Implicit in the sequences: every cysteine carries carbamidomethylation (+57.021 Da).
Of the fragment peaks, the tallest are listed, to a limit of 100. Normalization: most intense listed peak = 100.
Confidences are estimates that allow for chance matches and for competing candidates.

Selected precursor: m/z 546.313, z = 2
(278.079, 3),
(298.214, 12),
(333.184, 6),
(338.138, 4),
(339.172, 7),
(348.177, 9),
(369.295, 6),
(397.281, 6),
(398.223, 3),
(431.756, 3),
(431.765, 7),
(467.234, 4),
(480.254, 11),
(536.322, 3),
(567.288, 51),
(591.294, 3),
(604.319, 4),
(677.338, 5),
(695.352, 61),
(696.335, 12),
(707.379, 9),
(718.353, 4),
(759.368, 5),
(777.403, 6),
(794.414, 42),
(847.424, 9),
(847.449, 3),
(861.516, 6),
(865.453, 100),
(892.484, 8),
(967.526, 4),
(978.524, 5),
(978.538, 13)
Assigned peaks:
m/z 865.45: y8+
m/z 695.35: y6+
m/z 567.29: y5+
m/z 794.41: y7+
m/z 978.54: y9+
m/z 298.21: b3+
m/z 480.25: y4+
m/z 348.18: y6++
m/z 339.17: y6-H2O++
m/z 333.18: y3+
m/z 397.28: b4+
m/z 677.34: y6-H2O+
m/z 847.45: y8-H2O+
Proposed peptide: LLAVQSFTGR, 99%
Chemical formula: C49H82N14O14 | Theoretical neutral mass: 1090.6135 Da | Share of listed intensity explained: 75% | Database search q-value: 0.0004 | Precursor neutral mass: 1090.611 Da | Residues whose order the peaks leave open: T8-R10

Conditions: Digest: trypsin. For these measurements the instrument was timsTOF HT.